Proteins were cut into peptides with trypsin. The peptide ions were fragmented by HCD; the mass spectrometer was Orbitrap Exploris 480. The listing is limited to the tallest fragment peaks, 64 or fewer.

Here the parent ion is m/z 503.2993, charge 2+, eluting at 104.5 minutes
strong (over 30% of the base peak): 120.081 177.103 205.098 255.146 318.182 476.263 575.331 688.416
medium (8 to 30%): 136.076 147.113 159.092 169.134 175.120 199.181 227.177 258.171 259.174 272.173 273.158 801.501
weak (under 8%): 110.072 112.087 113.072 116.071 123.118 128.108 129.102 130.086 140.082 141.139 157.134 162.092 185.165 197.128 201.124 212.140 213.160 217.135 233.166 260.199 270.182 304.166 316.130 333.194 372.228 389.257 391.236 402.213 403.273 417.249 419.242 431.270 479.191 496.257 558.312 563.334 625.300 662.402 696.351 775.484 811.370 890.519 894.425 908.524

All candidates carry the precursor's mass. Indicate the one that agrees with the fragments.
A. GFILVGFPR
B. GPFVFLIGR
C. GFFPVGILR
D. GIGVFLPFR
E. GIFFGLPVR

GFILVGFPR, labeled A. Matched b and y ions: 10 for A, 1 for B, 3 for C, 2 for D and 3 for E.

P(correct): 0.99
Fragment annotation: 575.33: y5, 688.42: y6, 476.26: y4, 177.10: a2, 205.10: b2, 318.18: b3, 120.08: immonium F, 255.15: y2-NH3, 801.50: y7, 199.18: int(IL-CO), 272.17: y2, 175.12: y1, 227.18: int(IL), 419.24: y3, 185.17: int(LV-CO), 431.27: b4, 270.18: int(LVG), 304.17: int(VGF), 213.16: int(LV), 417.25: int(LVGF), 112.09: immonium R-NH3, 402.21: y3-NH3, 403.27: a4